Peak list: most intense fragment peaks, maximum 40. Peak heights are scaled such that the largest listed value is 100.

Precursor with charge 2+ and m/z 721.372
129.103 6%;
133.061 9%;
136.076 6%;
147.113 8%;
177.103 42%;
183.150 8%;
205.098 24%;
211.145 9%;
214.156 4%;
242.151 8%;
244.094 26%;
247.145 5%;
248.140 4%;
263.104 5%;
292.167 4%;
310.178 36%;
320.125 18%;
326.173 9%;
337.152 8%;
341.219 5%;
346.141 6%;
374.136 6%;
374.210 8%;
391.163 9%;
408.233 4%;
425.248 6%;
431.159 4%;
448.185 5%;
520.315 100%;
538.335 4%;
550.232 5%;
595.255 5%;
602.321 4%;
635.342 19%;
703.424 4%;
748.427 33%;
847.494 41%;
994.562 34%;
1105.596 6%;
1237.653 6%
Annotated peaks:
129.103	y1-H2O
136.076	imm(Y)
147.113	y1
177.103	a2
183.150	int. PI-CO
205.098	b2
211.145	int. PI
244.094	int. N[Deamidated]Q
247.145	int. FV
263.104	int. FN[Deamidated]
292.167	y2-H2O
310.178	y2
320.125	b3
326.173	int. LDP
374.210	int. PIY
391.163	int. FN[Deamidated]Q
431.159	b4-NH3
448.185	b4
520.315	y4
595.255	b5
635.342	y5
748.427	y6
847.494	y7
994.562	y8
1105.596	y9-NH3
1237.653	y10
Hits:
1) GFN[Deamidated]QFVLDPIYK (prob. 99%)
Mods: deamidation on N3; Molecular formula: C70H100N14O19; Matched intensity: 86%; Bonds covered: 9 of 11; Observed mass: 1440.729 Da; Order not fixed by the main ion series: G1-F2, P9-I10

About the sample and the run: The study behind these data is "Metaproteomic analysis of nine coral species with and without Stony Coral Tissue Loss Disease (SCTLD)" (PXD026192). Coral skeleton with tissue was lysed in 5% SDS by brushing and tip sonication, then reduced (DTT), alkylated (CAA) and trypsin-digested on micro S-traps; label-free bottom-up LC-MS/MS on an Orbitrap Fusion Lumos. Conditions of this sample: organism: Pseudodiploria strigosa; material: coral nubbin (tissue with skeleton). The peptides result from digestion with trypsin. Measurements were performed with Orbitrap Fusion Lumos as the instrument.